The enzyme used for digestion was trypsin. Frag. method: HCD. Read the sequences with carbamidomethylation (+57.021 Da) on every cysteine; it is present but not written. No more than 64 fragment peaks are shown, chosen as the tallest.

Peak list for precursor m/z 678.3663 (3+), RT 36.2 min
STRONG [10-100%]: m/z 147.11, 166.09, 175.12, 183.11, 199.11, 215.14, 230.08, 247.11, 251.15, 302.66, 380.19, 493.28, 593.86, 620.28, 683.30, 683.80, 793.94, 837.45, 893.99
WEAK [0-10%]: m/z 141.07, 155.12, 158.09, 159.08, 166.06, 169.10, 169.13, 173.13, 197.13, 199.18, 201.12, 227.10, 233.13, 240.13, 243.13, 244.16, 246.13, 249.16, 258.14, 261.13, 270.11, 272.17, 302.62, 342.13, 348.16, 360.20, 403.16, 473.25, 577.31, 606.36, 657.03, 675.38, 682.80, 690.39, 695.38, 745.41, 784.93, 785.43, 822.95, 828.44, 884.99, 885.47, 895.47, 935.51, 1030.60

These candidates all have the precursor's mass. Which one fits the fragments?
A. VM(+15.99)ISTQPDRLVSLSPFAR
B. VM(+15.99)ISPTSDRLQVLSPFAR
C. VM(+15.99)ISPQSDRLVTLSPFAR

It is B, VM(+15.99)ISPTSDRLQVLSPFAR.

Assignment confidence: 99%
Interpreted peaks:
158.09 → y1-NH3+
173.13 → internal IS-CO
175.12 → y1+
183.11 → b2-CH4SO+
199.11 → internal PT
201.12 → internal IS
233.13 → internal M(+15.99)I-CO
247.11 → b2+
261.13 → internal M(+15.99)I
348.16 → internal M(+15.99)IS
360.20 → b3+
473.25 → y4-NH3+
577.31 → y5+
593.86 → y10++
657.03 → p-CH4SO+++
690.39 → y6+
745.41 → y13++
784.93 → y14-H2O++
785.43 → y14-NH3++
793.94 → y14++
828.44 → y15-H2O++
837.45 → y15++
884.99 → y16-H2O++
885.47 → b16-H2O++
893.99 → y16++
1030.60 → y9+